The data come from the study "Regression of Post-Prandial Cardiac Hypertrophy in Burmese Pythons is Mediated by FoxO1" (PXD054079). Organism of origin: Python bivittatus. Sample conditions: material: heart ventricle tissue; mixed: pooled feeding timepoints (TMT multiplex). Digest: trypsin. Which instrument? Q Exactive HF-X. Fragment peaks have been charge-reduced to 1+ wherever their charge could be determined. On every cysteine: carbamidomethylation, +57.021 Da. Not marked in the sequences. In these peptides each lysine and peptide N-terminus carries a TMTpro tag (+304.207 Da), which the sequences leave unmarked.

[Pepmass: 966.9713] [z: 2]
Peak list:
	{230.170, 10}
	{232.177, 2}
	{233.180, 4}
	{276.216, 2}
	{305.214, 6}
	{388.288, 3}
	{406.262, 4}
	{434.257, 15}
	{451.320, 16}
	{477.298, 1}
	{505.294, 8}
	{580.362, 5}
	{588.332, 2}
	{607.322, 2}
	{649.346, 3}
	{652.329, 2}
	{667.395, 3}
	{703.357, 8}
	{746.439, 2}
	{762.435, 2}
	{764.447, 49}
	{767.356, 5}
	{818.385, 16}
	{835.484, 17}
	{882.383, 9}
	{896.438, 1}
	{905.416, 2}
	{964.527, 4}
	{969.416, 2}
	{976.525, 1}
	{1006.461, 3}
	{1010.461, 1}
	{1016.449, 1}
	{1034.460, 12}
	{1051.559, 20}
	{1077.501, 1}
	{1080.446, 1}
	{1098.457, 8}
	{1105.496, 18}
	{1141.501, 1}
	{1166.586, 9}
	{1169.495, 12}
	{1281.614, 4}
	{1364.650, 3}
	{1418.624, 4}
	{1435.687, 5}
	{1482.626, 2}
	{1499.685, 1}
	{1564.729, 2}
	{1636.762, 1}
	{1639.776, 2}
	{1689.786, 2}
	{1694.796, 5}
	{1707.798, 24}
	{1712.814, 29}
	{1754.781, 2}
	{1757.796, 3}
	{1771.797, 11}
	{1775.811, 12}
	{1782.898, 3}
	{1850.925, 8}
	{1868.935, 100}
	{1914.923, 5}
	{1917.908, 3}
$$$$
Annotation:
305.214,intact tag
406.262,a1
434.257,b1
451.320,y1
477.298,a2
505.294,b2
580.362,y2
588.332,b3-CH4SO
652.329,b3
667.395,y3
703.357,b4-CH4SO
746.439,y4-H2O
764.447,y4
767.356,b4
818.385,b5-CH4SO
835.484,y5
882.383,b5
905.416,b6-CH4SO
964.527,y6
969.416,b6
1034.460,b7-CH4SO
1051.559,y7
1080.446,b7-H2O
1098.457,b7
1105.496,b8-CH4SO
1141.501,a8
1166.586,y8
1169.495,b8
1281.614,y9
1364.650,y10-CH4SO
1418.624,b11-CH4SO
1435.687,y11-CH4SO
1482.626,b11
1499.685,y11
Peptide: EAM(ox)DN(deam)SEAPSEK (99%)
Precursor error: +0.1 ppm | Explained intensity: 52% | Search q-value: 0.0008 | Species: Python bivittatus | Neutral mass: 1931.928 Da